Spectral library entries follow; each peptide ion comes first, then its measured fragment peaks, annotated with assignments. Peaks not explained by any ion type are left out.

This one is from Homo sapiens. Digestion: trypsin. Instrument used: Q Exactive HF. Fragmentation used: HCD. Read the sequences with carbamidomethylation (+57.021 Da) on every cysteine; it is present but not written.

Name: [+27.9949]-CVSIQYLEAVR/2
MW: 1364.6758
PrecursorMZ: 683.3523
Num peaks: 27
101.07 13 Imm-Q
102.06 11 Imm-E
136.08 17 Imm-Y
143.12 21 int AV-CO
171.11 16 int AV
173.13 21 int SI-CO
175.12 41 y1
189.03 18 b1
201.12 39 int SI
215.14 8 int LE-CO
243.14 8 int LE
260.11 19 a2
274.19 9 y2
288.10 34 b2
300.16 11 int EAV
345.23 25 y3
357.12 99 b3-H2O
375.14 26 b3
470.20 28 b4-H2O
474.27 22 y4
587.36 31 y5
750.42 61 y6
779.36 10 b6
861.45 22 y7-NH3
878.48 100 y7
991.57 29 y8
1078.59 51 y9
Posterior probability: 90%